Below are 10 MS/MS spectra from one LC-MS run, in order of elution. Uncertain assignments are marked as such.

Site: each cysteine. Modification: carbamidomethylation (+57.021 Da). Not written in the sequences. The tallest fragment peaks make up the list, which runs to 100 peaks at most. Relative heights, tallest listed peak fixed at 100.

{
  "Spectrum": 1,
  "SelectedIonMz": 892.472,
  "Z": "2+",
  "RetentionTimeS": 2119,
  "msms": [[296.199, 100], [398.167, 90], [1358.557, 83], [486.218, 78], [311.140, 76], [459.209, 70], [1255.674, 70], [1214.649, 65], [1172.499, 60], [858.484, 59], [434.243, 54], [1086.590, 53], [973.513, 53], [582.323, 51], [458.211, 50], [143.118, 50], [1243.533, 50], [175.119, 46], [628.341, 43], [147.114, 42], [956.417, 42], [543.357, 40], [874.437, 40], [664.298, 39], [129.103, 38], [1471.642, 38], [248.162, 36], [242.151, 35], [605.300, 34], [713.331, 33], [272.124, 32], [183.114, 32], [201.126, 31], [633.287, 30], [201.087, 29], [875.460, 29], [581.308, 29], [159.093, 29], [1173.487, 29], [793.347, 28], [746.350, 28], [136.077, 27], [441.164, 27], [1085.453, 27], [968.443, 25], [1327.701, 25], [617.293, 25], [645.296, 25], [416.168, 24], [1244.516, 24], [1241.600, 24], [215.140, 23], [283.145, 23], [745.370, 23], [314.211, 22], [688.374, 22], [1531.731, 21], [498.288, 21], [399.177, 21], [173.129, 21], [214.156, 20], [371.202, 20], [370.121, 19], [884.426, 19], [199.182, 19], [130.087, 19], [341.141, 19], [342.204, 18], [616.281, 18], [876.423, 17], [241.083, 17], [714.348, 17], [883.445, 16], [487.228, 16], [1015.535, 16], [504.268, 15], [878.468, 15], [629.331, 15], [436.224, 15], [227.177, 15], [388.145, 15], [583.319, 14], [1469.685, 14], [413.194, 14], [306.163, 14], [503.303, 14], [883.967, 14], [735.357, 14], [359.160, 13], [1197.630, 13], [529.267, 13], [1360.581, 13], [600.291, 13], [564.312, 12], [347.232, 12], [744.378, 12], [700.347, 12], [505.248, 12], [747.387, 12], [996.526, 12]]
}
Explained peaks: 147.114 = y1, 347.232 = y3, 543.357 = y5, 858.484 = y8, 498.288 = y9^2, 1255.674 = y11, 628.341 = y11^2, 201.087 = b2, 272.124 = b3, 359.160 = b4, 529.267 = b6, 1241.600 = b12, 129.103 = y1-H2O, 130.087 = y1-NH3, 341.141 = b4-H2O, 398.167 = b5-H2O, 883.445 = precursor-H2O^2, 883.967 = precursor-NH3^2, 136.077 = Y immonium
Call: (+27.99)-TAASGIPYHSEVPVSLK
Est. probability: 0.80
Precursor neutral mass: 1782.929 Da

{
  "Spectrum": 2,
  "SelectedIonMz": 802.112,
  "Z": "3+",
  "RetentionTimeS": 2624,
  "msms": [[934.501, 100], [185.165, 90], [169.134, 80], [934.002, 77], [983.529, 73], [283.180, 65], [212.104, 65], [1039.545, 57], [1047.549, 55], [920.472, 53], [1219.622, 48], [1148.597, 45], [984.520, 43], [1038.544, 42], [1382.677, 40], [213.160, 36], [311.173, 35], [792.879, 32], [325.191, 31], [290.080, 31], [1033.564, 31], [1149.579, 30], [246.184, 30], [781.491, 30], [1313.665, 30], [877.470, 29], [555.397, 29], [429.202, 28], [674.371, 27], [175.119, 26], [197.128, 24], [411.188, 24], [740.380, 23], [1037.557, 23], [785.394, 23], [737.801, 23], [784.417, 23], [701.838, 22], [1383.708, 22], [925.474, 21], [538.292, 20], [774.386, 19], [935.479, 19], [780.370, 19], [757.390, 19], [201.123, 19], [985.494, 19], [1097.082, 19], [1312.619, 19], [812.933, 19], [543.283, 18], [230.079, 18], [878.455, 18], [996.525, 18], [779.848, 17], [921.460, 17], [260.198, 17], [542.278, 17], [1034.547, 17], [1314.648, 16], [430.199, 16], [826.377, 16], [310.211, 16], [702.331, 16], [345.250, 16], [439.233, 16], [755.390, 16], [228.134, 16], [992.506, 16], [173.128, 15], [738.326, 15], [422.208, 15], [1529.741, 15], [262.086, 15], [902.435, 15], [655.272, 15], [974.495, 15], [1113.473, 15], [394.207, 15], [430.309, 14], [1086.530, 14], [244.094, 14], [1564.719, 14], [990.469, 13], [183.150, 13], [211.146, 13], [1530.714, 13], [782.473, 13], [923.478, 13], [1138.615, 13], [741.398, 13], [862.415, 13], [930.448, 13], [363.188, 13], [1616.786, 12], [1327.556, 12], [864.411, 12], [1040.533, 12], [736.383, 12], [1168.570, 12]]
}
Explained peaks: none made
Call: not identified
Precursor neutral mass: 2403.314 Da

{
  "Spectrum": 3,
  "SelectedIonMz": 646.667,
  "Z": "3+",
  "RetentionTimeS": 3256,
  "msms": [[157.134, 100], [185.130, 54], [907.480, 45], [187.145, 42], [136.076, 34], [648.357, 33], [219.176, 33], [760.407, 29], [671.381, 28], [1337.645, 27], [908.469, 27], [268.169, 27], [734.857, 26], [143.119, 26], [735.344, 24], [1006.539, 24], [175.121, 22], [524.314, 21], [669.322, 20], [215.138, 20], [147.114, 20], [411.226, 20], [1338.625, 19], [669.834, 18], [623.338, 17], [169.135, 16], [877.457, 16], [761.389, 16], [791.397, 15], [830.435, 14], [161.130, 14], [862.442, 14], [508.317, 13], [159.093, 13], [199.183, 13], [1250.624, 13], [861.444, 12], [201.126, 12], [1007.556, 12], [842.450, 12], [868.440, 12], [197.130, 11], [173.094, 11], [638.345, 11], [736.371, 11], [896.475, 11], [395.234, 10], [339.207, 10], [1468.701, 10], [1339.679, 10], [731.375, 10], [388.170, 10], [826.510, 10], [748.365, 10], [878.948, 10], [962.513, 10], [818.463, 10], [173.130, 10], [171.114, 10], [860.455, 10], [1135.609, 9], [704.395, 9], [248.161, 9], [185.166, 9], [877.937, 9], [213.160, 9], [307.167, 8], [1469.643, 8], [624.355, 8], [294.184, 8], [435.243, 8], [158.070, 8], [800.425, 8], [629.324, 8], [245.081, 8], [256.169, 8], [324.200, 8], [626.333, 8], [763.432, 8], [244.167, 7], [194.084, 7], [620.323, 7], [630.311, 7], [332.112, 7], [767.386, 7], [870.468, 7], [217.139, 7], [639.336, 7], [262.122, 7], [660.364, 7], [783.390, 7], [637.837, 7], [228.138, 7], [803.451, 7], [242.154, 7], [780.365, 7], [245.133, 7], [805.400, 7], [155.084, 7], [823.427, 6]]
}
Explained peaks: none made
Call: none found
Precursor neutral mass: 1936.979 Da

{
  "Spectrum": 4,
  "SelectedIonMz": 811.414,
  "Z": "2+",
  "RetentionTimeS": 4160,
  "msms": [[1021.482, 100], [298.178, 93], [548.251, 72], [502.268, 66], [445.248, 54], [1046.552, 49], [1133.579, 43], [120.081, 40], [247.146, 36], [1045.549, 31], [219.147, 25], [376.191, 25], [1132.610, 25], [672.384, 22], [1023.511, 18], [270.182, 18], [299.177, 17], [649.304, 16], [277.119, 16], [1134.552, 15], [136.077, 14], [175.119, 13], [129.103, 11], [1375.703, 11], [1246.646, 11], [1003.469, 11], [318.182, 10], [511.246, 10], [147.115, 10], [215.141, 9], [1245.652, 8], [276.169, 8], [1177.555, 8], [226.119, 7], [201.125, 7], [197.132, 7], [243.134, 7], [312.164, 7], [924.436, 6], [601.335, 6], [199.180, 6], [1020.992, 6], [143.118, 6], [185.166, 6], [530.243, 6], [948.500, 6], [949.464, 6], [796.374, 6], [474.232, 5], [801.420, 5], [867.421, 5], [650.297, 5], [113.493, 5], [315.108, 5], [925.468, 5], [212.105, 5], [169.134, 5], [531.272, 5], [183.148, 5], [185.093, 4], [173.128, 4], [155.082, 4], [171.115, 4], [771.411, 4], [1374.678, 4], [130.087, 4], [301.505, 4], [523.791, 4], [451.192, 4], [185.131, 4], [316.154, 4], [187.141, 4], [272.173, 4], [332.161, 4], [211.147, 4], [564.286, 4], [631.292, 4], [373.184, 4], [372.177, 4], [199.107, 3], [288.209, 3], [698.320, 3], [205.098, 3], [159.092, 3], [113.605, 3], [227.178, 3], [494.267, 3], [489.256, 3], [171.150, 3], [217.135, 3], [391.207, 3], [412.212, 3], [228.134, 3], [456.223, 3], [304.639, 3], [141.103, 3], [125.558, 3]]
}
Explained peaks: 147.115 = y1, 451.192 = y4, 548.251 = y5, 649.304 = y6, 796.374 = y7, 867.421 = y8, 924.436 = y9, 1021.482 = y10, 511.246 = y10^2, 1177.555 = y12, 185.093 = b2, 298.178 = b3, 445.248 = b4, 502.268 = b5, 601.335 = b6, 129.103 = y1-H2O, 130.087 = y1-NH3, 530.243 = y5-H2O, 631.292 = y6-H2O, 1003.469 = y10-H2O, 270.182 = a3, 155.082 = int PG, 169.134 = int VP-CO, 171.115 = int TP-CO, 197.132 = int VP, 199.107 = int TP, 205.098 = int FG, 226.119 = int PGA, 318.182 = int LFG, 120.081 = F immonium
Call: (+27.99)-GVLFGVPGAFTPGCSK
Est. probability: 0.90
Modified residues: formylation on the N-terminus; Chemical formula: C74H112N18O21S; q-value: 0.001; Protein's organism: Homo sapiens; Precursor neutral mass: 1620.813 Da; Order not fixed by the main ion series: G1-V2, G13-S15

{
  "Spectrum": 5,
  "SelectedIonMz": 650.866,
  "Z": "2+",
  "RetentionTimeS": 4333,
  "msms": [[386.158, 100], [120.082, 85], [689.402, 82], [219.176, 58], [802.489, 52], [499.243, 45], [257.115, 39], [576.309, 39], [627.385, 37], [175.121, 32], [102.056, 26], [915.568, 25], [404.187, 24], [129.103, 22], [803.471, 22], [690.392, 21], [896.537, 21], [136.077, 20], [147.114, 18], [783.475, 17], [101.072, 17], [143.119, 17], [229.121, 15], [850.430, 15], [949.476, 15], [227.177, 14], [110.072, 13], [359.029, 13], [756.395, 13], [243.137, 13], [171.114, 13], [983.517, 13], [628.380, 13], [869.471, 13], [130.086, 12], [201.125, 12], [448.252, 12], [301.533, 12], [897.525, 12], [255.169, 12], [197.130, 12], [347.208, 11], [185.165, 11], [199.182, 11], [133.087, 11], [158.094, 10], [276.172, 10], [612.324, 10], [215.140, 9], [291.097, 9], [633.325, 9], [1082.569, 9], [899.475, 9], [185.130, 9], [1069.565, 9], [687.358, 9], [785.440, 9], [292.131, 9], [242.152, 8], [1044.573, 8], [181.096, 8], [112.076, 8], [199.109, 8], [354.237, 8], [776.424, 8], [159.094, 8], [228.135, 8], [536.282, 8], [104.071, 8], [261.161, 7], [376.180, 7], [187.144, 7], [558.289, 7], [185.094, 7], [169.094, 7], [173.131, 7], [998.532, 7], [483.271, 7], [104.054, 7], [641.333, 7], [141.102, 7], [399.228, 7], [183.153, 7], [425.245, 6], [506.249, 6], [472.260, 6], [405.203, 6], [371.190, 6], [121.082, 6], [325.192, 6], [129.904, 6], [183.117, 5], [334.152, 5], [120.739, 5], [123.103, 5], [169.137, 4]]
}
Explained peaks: 175.121 = y1, 276.172 = y2, 347.208 = y3, 448.252 = y4, 576.309 = y5, 689.402 = y6, 802.489 = y7, 915.568 = y8, 257.115 = b2, 386.158 = b3, 499.243 = b4, 612.324 = b5, 158.094 = y1-NH3, 558.289 = y5-H2O, 785.440 = y7-NH3, 229.121 = a2, 101.072 = Q immonium, 102.056 = E immonium
Call: (+27.99)-DLELLIQTATR
Est. probability: 0.85
Modified residues: formylation on the N-terminus; Chemical formula: C56H97N15O20; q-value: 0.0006; Protein's organism: Homo sapiens; Precursor neutral mass: 1299.717 Da; Order not fixed by the main ion series: D1-L2

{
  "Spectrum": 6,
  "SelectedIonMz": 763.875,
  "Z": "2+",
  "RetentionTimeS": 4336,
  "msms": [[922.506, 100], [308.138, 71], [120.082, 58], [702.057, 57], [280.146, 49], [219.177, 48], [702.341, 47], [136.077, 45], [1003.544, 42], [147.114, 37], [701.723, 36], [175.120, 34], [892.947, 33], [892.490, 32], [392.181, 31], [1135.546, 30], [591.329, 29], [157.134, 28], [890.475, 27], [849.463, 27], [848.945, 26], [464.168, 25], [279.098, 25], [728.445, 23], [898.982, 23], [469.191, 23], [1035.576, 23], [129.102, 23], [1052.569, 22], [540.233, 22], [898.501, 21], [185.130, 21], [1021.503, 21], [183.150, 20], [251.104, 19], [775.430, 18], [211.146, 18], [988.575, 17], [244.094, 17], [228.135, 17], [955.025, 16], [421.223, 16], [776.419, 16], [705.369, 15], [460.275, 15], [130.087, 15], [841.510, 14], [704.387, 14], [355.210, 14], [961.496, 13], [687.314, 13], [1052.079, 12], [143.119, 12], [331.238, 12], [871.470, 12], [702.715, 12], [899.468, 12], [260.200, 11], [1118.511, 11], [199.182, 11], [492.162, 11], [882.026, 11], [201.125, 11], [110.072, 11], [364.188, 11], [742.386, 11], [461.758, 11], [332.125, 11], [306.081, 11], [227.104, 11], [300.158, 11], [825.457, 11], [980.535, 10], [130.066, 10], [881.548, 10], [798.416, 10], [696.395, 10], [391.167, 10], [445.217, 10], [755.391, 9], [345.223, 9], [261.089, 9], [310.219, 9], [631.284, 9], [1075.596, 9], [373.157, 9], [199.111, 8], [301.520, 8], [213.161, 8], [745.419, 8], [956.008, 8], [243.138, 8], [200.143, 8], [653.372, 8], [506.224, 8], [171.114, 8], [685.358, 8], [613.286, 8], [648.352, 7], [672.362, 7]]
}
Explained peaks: 147.114 = y1, 260.200 = y2, 331.238 = y3, 460.275 = y4, 704.387 = y6, 775.430 = y7, 890.475 = y8, 1021.503 = y9, 1135.546 = y10, 279.098 = b2, 392.181 = b3, 506.224 = b4, 129.102 = y1-H2O, 130.087 = y1-NH3, 1118.511 = y10-NH3, 261.089 = b2-H2O, 251.104 = a2, 364.188 = a3, 136.077 = Y immonium
Call: (+27.99)-SYLNMDAIMEAIK
Est. probability: 0.85
Modified residues: formylation on the N-terminus; Chemical formula: C66H107N15O22S2; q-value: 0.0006; Protein's organism: Homo sapiens; Precursor neutral mass: 1525.735 Da; Order not fixed by the main ion series: S1-Y2, I8-M9

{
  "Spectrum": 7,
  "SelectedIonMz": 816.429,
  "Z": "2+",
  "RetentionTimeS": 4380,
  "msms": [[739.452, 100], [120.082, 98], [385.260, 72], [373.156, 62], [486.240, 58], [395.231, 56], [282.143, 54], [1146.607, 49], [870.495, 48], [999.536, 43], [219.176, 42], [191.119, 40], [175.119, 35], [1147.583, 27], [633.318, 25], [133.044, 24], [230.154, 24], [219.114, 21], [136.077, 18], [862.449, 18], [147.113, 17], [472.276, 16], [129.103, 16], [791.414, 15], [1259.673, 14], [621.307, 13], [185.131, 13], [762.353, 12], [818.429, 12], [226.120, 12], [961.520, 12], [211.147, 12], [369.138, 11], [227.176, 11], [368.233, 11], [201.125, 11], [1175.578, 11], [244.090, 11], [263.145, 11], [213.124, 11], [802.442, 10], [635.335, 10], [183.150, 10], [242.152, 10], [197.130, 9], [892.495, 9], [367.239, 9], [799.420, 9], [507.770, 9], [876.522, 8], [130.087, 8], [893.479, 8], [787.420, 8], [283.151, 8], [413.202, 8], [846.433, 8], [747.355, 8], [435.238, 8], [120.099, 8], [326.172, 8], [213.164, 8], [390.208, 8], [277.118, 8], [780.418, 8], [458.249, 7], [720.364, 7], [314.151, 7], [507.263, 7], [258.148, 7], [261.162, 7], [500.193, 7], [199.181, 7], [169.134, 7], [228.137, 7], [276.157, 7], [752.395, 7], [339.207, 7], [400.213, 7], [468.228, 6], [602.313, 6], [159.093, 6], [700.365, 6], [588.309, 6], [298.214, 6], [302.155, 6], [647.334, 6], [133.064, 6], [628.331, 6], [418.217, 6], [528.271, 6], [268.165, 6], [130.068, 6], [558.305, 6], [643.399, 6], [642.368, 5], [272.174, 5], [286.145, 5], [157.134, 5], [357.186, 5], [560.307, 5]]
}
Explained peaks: 175.119 = y1, 385.260 = y3, 739.452 = y7, 870.495 = y8, 999.536 = y9, 1146.607 = y10, 1259.673 = y11, 213.124 = b2, 373.156 = b3, 486.240 = b4, 633.318 = b5, 762.353 = b6, 368.233 = y3-NH3, 468.228 = b4-H2O, 185.131 = a2, 458.249 = a4, 169.134 = int VP-CO, 183.150 = int PL-CO, 197.130 = int VP, 211.147 = int PL, 258.148 = int TGV, 261.162 = int LF, 277.118 = int FE, 367.239 = int GVPL, 390.208 = int LFE, 120.082 = F immonium, 133.044 = C(cam) immonium
Call: (+27.99)-ALCLFEMPTGVPLR
Est. probability: 0.90
Modified residues: formylation on the N-terminus; Chemical formula: C73H118N18O20S2; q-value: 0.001; Protein's organism: Homo sapiens; Precursor neutral mass: 1630.843 Da; Order not fixed by the main ion series: A1-L2, P8-V11, P12-L13

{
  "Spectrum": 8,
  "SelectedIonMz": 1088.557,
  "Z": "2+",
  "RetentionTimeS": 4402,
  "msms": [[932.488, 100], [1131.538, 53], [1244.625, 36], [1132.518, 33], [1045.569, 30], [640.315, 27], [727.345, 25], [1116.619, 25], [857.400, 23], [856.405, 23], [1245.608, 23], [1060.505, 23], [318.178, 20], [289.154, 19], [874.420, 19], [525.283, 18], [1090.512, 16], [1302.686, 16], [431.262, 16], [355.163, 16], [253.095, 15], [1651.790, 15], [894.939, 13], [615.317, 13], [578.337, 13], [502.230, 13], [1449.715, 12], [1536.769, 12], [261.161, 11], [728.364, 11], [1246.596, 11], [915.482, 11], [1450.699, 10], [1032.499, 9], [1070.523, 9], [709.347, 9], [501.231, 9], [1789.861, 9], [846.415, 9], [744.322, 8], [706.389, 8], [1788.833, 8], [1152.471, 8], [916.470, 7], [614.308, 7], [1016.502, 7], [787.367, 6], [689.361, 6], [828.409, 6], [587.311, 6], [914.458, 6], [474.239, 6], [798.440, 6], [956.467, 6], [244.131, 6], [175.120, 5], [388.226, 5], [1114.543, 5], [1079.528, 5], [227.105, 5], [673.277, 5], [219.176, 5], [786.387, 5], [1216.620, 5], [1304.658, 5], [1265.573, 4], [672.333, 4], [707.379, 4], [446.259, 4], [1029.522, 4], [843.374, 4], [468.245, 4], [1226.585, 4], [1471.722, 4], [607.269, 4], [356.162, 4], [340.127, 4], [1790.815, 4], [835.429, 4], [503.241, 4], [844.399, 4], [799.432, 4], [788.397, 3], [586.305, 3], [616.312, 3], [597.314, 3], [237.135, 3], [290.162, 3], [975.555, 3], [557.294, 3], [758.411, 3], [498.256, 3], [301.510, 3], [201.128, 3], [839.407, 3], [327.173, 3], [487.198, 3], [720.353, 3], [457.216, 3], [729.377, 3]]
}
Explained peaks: 261.161 = y2, 318.178 = y3, 431.262 = y4, 578.337 = y5, 706.389 = y6, 835.429 = y7, 932.488 = y8, 1045.569 = y9, 1116.619 = y10, 1302.686 = y11, 1536.769 = y13, 1651.790 = y14, 894.939 = y15^2, 289.154 = b2, 388.226 = b3, 525.283 = b4, 640.315 = b5, 727.345 = b6, 874.420 = b7, 1060.505 = b8, 1131.538 = b9, 1244.625 = b10, 244.131 = y2-NH3, 689.361 = y6-NH3, 914.458 = y8-H2O, 856.405 = b7-H2O, 1226.585 = b10-H2O, 846.415 = a7, 1032.499 = a8, 1216.620 = a10, 1079.528 = precursor-H2O^2, 227.105 = int PE, 237.135 = int VH, 253.095 = int HD, 340.127 = int HDS, 355.163 = int PEQ, 468.245 = int LPEQ, 487.198 = int HDSF, 502.230 = int PEQF, 615.317 = int PEQFL, 672.333 = int PEQFLG
Call: (+27.99)-FLVHDSFWALPEQFLGNK
Est. probability: 0.90
Modified residues: formylation on the N-terminus; Chemical formula: C105H146N24O27; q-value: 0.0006; Protein's organism: Homo sapiens; Precursor neutral mass: 2175.099 Da; Order not fixed by the main ion series: F1-L2, N17-K18

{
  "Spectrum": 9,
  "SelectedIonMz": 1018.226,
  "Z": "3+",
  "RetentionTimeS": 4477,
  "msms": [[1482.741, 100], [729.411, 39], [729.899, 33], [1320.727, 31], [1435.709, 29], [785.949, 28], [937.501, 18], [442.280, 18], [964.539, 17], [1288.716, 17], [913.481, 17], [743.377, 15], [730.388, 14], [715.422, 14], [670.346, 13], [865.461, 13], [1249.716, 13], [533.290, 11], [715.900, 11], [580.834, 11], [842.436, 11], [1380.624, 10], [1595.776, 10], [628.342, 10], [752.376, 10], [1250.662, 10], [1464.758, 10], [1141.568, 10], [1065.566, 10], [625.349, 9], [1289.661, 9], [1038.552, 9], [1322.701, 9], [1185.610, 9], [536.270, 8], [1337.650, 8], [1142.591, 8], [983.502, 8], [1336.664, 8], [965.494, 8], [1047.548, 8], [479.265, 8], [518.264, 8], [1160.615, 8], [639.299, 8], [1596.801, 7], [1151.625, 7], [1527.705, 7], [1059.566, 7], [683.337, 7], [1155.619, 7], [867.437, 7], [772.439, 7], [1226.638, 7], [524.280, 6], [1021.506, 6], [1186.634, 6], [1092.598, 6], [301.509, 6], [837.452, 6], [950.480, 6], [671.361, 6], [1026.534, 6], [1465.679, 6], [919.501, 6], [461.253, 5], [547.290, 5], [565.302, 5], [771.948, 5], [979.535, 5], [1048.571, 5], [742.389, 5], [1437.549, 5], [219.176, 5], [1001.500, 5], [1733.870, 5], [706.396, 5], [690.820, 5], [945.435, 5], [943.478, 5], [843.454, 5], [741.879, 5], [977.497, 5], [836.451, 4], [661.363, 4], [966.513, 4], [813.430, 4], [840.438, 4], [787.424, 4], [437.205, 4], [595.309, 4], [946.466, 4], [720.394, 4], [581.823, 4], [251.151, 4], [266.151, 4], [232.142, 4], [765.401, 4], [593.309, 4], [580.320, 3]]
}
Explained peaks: 533.290 = y5, 670.346 = y6, 840.438 = y8, 937.501 = y9, 1038.552 = y10, 1185.610 = y11, 593.309 = y11^2, 1482.741 = y14, 741.879 = y14^2, 479.265 = b4, 639.299 = b5, 752.376 = b6, 865.461 = b7, 964.539 = b8, 1065.566 = b9, 1249.716 = b11, 625.349 = b11^2, 1320.727 = b12, 729.411 = b13^2, 785.949 = b14^2, 1142.591 = b21^2, 919.501 = y9-H2O, 1021.506 = y10-NH3, 1464.758 = y14-H2O, 461.253 = b4-H2O, 1047.548 = b9-H2O, 524.280 = b9-H2O^2, 580.834 = b10-H2O^2, 720.394 = b13-H2O^2, 251.151 = int HL
Call: (+27.99)-LLSHCLLVTLAAHLPAEFTPAVHASLDK
Est. probability: 0.80
Precursor neutral mass: 3051.656 Da

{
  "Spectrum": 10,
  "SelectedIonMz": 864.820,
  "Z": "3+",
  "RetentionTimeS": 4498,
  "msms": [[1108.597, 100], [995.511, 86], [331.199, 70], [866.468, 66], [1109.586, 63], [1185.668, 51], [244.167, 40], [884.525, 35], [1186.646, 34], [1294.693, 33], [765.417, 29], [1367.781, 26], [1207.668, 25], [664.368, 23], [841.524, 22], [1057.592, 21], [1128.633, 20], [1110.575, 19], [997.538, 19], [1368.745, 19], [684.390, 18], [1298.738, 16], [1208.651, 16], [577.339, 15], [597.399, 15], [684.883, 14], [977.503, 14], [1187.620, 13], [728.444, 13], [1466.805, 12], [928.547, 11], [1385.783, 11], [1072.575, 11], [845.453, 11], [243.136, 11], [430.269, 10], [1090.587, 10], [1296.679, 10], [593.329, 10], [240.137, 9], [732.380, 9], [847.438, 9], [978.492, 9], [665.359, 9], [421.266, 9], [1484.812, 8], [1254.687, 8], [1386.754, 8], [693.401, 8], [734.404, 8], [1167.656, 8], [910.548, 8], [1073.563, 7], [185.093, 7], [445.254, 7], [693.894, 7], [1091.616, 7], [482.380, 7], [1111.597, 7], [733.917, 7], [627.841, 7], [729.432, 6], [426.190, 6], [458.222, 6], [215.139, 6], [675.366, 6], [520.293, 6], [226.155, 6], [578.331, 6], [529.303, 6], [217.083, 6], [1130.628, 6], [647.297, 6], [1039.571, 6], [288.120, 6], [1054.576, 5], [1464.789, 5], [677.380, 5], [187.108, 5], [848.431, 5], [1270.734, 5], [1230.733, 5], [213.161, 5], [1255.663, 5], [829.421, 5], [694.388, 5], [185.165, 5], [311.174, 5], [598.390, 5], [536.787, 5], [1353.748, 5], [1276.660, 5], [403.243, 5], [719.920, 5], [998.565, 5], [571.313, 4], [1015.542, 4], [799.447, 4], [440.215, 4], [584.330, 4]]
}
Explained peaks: 244.167 = y2, 331.199 = y3, 430.269 = y4, 577.339 = y5, 664.368 = y6, 765.417 = y7, 866.468 = y8, 995.511 = y9, 1108.597 = y10, 1207.668 = y11, 1294.693 = y12, 1464.789 = y14, 597.399 = b5, 728.444 = b6, 841.524 = b7, 421.266 = b7^2, 928.547 = b8, 1057.592 = b9, 529.303 = b9^2, 1128.633 = b10, 1185.668 = b11, 593.329 = b11^2, 1298.738 = b12, 1385.783 = b13, 693.401 = b13^2, 1484.812 = b14, 226.155 = y2-H2O, 977.503 = y9-H2O, 978.492 = y9-NH3, 1090.587 = y10-H2O, 1276.660 = y12-H2O, 910.548 = b8-H2O, 1039.571 = b9-H2O, 520.293 = b9-H2O^2, 1111.597 = b10-NH3, 1167.656 = b11-H2O, 584.330 = b11-H2O^2, 1367.781 = b13-H2O, 1368.745 = b13-NH3, 684.390 = b13-H2O^2, 684.883 = b13-NH3^2, 1466.805 = b14-H2O, 733.917 = b14-H2O^2, 734.404 = b14-NH3^2, 1073.563 = b20-NH3^2, 185.093 = int SP, 185.165 = int VI-CO, 187.108 = int SV, 213.161 = int VI, 215.139 = int IE-CO, 217.083 = int SE, 243.136 = int IE, 288.120 = int SEA
Call: IK(+14.02)LIDMLSEAGLSVIETTSFVSPK
Est. probability: 0.75
Also possible: IKLID(+14.02)MLSEAGLSVIETTSFVSPK [0.10]
Too few site-determining ions to place the modification firmly.
Protein's organism: Homo sapiens; Precursor neutral mass: 2591.438 Da

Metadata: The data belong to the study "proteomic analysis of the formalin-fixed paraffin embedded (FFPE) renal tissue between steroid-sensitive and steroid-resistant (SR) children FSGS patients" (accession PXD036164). Species: Homo sapiens. Conditions of this sample: material: kidney biopsy, formalin-fixed paraffin-embedded; clinical group: focal segmental glomerulosclerosis (children). For digestion, trypsin was used. Spectra from Q Exactive HF, fragmentation method HCD.